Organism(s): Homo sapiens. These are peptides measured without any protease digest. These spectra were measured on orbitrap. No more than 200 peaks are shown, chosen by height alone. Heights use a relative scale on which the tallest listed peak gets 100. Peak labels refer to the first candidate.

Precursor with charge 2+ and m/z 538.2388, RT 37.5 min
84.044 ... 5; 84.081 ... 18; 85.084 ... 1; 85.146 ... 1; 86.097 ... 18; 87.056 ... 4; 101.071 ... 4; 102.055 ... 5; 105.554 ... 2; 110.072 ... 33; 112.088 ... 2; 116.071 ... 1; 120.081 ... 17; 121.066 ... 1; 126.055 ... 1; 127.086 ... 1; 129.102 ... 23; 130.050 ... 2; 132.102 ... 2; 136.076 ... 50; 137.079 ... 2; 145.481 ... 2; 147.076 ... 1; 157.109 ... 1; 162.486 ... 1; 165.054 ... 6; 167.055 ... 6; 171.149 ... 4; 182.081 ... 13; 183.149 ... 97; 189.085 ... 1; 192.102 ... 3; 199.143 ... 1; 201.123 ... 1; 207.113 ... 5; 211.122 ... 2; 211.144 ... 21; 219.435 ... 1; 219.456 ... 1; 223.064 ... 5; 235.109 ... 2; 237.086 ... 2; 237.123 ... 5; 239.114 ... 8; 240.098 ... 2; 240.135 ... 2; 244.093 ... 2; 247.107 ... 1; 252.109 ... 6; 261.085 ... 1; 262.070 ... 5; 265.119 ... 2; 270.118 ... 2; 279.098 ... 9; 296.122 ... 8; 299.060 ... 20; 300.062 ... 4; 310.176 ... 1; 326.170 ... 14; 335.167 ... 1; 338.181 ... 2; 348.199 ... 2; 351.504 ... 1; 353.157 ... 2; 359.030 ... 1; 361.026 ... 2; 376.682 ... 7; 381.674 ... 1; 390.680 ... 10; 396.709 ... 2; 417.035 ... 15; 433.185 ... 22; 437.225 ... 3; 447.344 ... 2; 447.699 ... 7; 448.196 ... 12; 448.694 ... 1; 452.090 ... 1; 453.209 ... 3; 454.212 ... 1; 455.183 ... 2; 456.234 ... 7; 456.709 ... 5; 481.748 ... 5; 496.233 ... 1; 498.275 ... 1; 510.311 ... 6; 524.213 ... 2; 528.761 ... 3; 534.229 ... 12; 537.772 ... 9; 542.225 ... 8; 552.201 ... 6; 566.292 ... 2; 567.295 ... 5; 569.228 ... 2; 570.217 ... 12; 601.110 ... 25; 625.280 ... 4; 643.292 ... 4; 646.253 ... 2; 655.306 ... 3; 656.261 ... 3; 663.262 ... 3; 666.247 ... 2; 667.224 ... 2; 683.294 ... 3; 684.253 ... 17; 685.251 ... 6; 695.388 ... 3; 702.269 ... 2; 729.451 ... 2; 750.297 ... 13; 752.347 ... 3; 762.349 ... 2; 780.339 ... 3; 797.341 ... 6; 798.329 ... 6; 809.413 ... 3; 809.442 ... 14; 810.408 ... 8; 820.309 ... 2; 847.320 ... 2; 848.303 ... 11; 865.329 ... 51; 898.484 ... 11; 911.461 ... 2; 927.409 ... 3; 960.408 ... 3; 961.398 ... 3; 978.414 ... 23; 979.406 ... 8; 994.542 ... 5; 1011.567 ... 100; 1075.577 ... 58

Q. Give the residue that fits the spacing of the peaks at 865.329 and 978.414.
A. A gap of 113.085 fits leucine or isoleucine (L/I), residue mass 113.084.

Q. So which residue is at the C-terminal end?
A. The residue is tyrosine (Y).

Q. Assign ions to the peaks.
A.
* 182.081 = y1
* 296.122 = y2
* 433.185 = y3
* 534.229 = y4
* 750.297 = y6
* 865.329 = y7
* 978.414 = y8
* 211.144 = b2
* 326.170 = b3
* 643.292 = b6
* 390.680 = b7++
* 447.699 = b8++
* 279.098 = y2-NH3
* 646.253 = y5-NH3
* 847.320 = y7-H2O
* 848.303 = y7-NH3
* 960.408 = y8-H2O
* 961.398 = y8-NH3
* 625.280 = b6-H2O
* 762.349 = b7-H2O
* 381.674 = b7-H2O++
* 183.149 = a2
* 239.114 = TH internal
* 252.109 = HN internal
* 353.157 = THN internal
* 84.044 = E-H2O immonium
* 86.097 = L/I immonium
* 87.056 = N immonium
* 102.055 = E immonium
* 110.072 = H immonium
* 136.076 = Y immonium
* 137.079 = Y immonium isotope

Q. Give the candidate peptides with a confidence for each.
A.
1. PLDSETHNY: secure

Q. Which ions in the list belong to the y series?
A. y1, y2, y3, y4, y6, y7 and y8.

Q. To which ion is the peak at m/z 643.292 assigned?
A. The ion b6 gives the peak at m/z 643.292; it corresponds to the first 6 residues (PLDSET), charge 1+.